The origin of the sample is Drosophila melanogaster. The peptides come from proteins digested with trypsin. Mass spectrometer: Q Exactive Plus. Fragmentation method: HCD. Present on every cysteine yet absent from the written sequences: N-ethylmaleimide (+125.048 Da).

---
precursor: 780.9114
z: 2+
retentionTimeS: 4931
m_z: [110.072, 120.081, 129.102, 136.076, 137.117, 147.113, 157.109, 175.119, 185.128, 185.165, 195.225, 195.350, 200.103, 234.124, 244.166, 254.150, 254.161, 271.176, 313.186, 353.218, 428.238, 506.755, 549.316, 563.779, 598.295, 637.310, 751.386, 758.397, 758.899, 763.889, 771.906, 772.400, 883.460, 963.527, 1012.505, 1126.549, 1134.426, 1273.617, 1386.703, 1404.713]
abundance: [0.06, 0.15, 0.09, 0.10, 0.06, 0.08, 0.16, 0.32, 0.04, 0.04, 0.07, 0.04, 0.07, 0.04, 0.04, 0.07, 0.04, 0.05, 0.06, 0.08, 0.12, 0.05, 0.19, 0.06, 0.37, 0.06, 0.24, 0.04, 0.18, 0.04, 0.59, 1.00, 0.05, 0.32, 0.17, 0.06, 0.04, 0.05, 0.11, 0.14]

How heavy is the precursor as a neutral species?
Result 1559.808 Da; calc: (m/z − 1.00728) × 2.

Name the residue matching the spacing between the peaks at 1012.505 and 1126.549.
The gap equals 114.044 and corresponds to asparagine (N), which has a residue mass of 114.043.

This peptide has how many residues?
Its length is 13 residues.

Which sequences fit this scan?
RPQTDTALENFIR - 99%

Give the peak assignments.
772.400 (parent-NH3++), 771.906 (parent-H2O++), 598.295 (b5), 175.119 (y1), 963.527 (y8), 549.316 (y4), 1012.505 (b9), 157.109 (y1-H2O), 120.081 (imm(F)), 1404.713 (y12), 1386.703 (b12), 1126.549 (b10), 637.310 (b11++), 563.779 (b10++), 883.460 (b8), 1273.617 (b11), 506.755 (b9++), 271.176 (y2-NH3), 185.128 (int. AL), 254.161 (b2)

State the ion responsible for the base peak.
Ion parent-NH3++ is the peak at m/z 772.400: the whole peptide after loss of ammonia.

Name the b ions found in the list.
b2, b5, b8, b9, b10, b11 and b12.

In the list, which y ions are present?
y1, y4, y8 and y12.

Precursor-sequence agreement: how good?
m/z calculated: 780.9101. Resulting error: +1.7 ppm.